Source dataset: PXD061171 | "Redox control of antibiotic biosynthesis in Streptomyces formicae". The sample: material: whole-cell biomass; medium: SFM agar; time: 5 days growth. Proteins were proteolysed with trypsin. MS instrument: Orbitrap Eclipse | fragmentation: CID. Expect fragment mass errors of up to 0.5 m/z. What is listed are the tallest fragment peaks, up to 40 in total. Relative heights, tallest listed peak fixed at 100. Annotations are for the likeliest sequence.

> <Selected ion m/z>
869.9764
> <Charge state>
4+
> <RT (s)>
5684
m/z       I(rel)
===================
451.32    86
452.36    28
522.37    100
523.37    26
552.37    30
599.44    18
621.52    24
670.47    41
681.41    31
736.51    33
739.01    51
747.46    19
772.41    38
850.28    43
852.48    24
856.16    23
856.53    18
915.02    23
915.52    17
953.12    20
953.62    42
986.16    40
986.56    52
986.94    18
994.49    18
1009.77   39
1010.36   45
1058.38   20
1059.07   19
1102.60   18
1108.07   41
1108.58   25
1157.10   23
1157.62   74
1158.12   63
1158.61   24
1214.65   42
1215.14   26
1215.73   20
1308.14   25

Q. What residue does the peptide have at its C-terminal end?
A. Lysine [K].

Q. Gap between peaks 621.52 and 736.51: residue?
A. The residue mass of aspartate (D) is 115.03, which matches the gap of 114.99.

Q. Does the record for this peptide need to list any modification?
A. Yes, the following: a TMTpro tag on the N-terminus, a TMTpro tag on K3, oxidation on M10 and a TMTpro tag on K21.

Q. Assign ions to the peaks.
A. 451.32 -> y1, 522.37 -> y2, 621.52 -> y3, 736.51 -> y4, 994.49 -> b11++, 1058.38 -> b12++, 1108.07 -> b13++, 1157.62 -> b14++, 1214.65 -> b15++, 452.36 -> y1 isotope, 523.37 -> y2 isotope

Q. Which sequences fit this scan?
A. [TMTpro]-NQK[TMTpro]VDFIEAM[Oxidation]WQVVNWQDVAK[TMTpro]
Match confidence: very strong, 99%
Could also be: none close

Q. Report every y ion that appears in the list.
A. y1, y2, y3 and y4.

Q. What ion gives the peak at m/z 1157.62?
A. Identity of m/z 1157.62: b14++ - the first 14 residues (NQKVDFIEAMWQVV), charge 2+.

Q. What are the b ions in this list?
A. b11, b12, b13, b14 and b15.